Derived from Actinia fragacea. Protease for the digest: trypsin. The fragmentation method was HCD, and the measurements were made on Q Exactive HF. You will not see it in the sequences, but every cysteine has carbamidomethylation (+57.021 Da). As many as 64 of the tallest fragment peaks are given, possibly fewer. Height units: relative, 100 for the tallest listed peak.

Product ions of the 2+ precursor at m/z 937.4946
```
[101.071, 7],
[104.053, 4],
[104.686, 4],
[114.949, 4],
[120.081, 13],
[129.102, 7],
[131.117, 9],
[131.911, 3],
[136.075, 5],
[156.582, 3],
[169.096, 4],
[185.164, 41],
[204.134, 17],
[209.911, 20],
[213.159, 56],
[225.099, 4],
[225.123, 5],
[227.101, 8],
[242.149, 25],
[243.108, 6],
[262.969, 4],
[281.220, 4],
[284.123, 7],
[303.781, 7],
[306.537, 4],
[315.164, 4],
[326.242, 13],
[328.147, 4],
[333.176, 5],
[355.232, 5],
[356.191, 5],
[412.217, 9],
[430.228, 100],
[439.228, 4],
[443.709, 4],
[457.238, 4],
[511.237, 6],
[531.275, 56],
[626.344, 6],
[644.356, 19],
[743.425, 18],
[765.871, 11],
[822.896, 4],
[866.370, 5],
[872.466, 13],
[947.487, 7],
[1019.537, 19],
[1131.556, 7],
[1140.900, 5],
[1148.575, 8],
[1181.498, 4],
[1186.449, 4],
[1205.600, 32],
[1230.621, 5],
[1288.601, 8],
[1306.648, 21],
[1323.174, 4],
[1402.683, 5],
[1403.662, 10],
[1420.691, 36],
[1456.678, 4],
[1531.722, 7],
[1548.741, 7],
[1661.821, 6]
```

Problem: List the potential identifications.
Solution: {"VILQNTGEFQ(deam)VITPEGK": "very strong, 99%"}

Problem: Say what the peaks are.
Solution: 101.071 Q immonium; 120.081 F immonium; 129.102 y_1-H2O; 185.164 a_2; 204.134 y_2; 213.159 b_2; 227.101 PE internal; 242.149 LQ internal; 243.108 QN internal; 284.123 PEG internal; 315.164 y_3-H2O; 326.242 b_3; 328.147 TPE internal; 333.176 y_3; 355.232 ILQ internal; 356.191 LQN internal; 412.217 y_4-H2O; 430.228 y_4; 457.238 LQNT internal; 531.275 y_5; 626.344 y_6-H2O; 644.356 y_6; 743.425 y_7; 765.871 y_14-H2O++; 872.466 y_8; 1019.537 y_9; 1131.556 b_10; 1148.575 y_10; 1205.600 y_11; 1230.621 b_11; 1306.648 y_12; 1402.683 y_13-H2O; 1403.662 y_13-NH3; 1420.691 y_13; 1531.722 y_14-NH3; 1548.741 y_14; 1661.821 y_15

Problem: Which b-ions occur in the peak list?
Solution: b2, b3, b10 and b11.

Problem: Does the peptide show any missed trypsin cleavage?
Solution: No missed sites.